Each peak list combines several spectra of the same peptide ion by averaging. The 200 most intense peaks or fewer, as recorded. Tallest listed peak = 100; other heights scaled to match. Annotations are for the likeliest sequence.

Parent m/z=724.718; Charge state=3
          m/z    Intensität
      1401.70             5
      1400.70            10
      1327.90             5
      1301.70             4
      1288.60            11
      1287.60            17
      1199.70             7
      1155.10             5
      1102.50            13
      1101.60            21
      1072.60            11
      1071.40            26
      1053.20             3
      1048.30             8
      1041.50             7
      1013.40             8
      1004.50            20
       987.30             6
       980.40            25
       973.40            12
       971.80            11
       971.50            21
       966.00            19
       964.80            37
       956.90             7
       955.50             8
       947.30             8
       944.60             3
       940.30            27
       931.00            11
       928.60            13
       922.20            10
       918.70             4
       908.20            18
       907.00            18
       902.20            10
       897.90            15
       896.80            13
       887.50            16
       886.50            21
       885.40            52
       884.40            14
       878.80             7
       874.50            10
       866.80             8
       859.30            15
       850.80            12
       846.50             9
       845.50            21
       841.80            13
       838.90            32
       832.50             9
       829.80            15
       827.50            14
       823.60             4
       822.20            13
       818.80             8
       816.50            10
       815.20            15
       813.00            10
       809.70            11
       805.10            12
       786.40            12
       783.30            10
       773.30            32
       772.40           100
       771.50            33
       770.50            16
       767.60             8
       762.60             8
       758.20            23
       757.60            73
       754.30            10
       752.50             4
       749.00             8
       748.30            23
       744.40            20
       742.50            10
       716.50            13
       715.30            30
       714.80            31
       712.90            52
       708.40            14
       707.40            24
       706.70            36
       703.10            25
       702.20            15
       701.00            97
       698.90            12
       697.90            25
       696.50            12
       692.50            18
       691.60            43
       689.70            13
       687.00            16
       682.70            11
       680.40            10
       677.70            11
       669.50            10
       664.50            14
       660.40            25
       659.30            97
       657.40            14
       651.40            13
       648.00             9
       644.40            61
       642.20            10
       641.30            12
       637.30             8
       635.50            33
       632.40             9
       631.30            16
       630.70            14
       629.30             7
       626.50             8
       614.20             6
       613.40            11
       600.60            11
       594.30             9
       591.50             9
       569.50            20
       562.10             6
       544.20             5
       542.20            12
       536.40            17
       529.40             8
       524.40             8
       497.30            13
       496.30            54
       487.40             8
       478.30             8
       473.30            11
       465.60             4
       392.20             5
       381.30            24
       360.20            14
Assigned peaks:
381.30 → y3
496.30 → y4
659.30 → y5
772.40 → y6
885.40 → y7
1071.40 → y8
1199.70 → y9
600.60 → y9^2
664.50 → y11^2
714.80 → y12^2
771.50 → y13^2
822.20 → y14^2
907.00 → y16^2
360.20 → b3
473.30 → b4
631.30 → b6
744.40 → b7
845.50 → b8
973.40 → b10
487.40 → b10^2
1101.60 → b11
1287.60 → b12
644.40 → b12^2
1400.70 → b13
701.00 → b13^2
757.60 → b14^2
838.90 → b15^2
827.50 → b8-H2O
635.50 → b12-H2O^2 or y10^2
497.30 → y4 M+1
660.40 → y5 M+1
773.30 → y6 M+1
846.50 → b8 M+1
886.50 → y7 M+1
1072.60 → y8 M+1
1102.50 → b11 M+1
1288.60 → b12 M+1
1401.70 → b13 M+1
Rank 1: IVM(ox)IGTLTGAQWLIYDSFK (99%)
Monoisotopic mass: 2171.1337 Da
Intensity explained: 46%
Bonds covered: 13 of 18
Protein: Probable mitochondrial phosphate carrier protein (SPBC1703.13c, Q9P7V8)
Protein positions: 283-301
Species: Schizosaccharomyces pombe
Order not shown by the fragments: I1-M3, G9-A10, S17-K19

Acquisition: This sample is of Schizosaccharomyces pombe origin. The method of fragmentation was CID. MS2 resolution: low (0.5 m/z tolerance).